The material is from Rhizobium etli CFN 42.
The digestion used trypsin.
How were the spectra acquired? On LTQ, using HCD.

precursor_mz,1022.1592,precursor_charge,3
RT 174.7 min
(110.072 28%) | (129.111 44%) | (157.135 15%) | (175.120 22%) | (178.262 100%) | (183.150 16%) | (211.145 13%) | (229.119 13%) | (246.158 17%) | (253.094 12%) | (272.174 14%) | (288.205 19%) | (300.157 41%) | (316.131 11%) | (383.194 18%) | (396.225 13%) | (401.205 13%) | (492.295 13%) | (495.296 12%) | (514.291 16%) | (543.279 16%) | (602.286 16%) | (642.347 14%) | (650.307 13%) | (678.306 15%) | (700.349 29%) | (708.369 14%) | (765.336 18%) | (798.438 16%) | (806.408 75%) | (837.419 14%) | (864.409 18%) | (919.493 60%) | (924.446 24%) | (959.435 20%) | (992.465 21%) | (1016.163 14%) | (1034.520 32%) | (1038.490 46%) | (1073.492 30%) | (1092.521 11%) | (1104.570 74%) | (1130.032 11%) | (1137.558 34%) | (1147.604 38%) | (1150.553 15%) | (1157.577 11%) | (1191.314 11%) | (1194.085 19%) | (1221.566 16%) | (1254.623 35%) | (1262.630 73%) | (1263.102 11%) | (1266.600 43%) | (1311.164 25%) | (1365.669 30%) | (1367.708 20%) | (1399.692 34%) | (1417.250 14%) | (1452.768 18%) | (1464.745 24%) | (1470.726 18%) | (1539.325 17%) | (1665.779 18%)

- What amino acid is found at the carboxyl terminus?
  Arginine, R.

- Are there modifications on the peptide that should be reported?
  Yes. Present: cyclisation to pyroglutamate on the N-terminus and carbamidomethylation on C5.

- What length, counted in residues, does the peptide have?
  27 residues.

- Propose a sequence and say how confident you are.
  [Gln->pyro-Glu]-QVGLC[Carbamidomethyl]HSVQGTAMELAHDLDIPYEEIR
Match confidence: almost certain, 99%
Other contenders: -

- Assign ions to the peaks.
  175.120: y1; 288.205: y2; 806.408: y6; 919.493: y7; 1034.520: y8; 1147.604: y9; 1262.630: y10; 1399.692: y11; 700.349: y11²⁺; 1470.726: y12; 1194.085: y21²⁺; 678.306: b6; 765.336: b7; 864.409: b8; 992.465: b9; 1221.566: b12; 1665.779: b16; 959.435: b18²⁺; 1073.492: b20²⁺; 1130.032: b21²⁺; 1092.521: y19-NH3²⁺; 602.286: b12-H2O²⁺; 650.307: a6; 1016.163: precursor-H2O³⁺; 183.150: IP-CO internal; 211.145: IP internal; 229.119: DL internal; 253.094: HD internal; 110.072: immonium H

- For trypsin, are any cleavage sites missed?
  Missed sites: 0.

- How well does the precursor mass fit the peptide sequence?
  The calculated m/z equals 1022.1549; accordingly, the error equals +4.2 ppm.

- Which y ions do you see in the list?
  y1, y2, y6, y7, y8, y9, y10, y11, y12 and y21.